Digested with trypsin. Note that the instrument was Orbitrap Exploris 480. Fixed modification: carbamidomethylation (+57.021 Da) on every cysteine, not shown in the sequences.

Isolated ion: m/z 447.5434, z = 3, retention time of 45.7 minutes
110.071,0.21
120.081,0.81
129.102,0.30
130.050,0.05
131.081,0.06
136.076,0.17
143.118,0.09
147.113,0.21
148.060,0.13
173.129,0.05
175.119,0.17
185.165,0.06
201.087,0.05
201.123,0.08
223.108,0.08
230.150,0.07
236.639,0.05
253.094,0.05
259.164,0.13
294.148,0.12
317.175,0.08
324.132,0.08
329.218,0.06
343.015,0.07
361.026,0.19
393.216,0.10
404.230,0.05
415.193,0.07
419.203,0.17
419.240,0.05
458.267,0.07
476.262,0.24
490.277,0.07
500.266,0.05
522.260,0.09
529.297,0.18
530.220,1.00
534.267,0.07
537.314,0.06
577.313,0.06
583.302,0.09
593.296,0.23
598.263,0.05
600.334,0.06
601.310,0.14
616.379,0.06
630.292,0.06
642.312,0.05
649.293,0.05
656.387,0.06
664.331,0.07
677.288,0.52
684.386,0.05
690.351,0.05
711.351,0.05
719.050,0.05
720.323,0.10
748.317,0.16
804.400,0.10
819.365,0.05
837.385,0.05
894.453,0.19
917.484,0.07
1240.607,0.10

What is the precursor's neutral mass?
Using (m/z − 1.00728) × 3, the mass is 1339.608 Da.

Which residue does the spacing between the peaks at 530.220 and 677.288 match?
With a residue mass of 147.068, phenylalanine (F) matches the gap of 147.068.

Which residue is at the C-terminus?
Lysine, i.e. K.

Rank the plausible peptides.
REEDFAAEVM(ox)K (firm)

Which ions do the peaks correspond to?
530.220 -> b4 | 120.081 -> immonium F | 677.288 -> b5 | 129.102 -> y1-H2O | 593.296 -> y5 | 147.113 -> y1 | 529.297 -> y5-CH4SO | 294.148 -> y2 | 393.216 -> y3 | 522.260 -> y4 | 664.331 -> y6 | 415.193 -> b3 | 230.150 -> y2-CH4SO | 600.334 -> y6-CH4SO | 329.218 -> y3-CH4SO | 819.365 -> b7 | 201.087 -> int AE | 649.293 -> a5
Apparently also in the isolation window: VADHLNTGQWAK/3 at m/z 447.23, with 404.230 -> y3 | 690.351 -> y6 | 804.400 -> y7 | 917.484 -> y8 | 1240.607 -> y11